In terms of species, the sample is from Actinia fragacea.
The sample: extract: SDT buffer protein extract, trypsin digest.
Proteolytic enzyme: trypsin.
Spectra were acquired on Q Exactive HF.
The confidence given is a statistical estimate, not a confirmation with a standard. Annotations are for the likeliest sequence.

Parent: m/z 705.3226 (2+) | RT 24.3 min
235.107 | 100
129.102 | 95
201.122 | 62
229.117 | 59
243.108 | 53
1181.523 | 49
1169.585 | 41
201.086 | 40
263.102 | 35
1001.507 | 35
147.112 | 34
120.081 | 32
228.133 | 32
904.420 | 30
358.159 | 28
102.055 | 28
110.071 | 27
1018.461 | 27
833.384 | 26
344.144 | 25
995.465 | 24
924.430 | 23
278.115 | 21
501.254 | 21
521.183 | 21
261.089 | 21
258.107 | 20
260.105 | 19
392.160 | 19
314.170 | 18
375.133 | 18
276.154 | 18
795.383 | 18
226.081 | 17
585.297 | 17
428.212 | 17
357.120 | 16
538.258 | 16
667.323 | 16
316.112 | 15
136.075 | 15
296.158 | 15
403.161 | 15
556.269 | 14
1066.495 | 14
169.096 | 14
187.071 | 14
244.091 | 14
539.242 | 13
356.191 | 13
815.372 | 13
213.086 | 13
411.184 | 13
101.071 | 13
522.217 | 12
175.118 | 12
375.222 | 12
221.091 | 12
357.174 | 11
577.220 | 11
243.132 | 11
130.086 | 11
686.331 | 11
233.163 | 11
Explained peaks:
mz,ion
147.112,y1 +K
276.154,y2 +E
375.222,y3 +V
667.323,y5 +YE
795.383,y6 +Q
924.430,y7 +E
995.465,y8 +A
1066.495,y9 +A
1181.523,y10 +D
229.117,b2 +VE
344.144,b3 +D
129.102,y1-H2O
130.086,y1-NH3
201.122,a2
258.107,internal DAA
316.112,internal EDA
358.159,internal EVE
101.071,Imm-Q
102.055,Imm-E
136.075,Imm-Y
Top candidate: VEDAAEQYEVEK (99%)
Modified residues: none | Calculated monoisotopic mass: 1408.6358 Da | Error: -3.7 ppm | Termini: one end was not made by the enzyme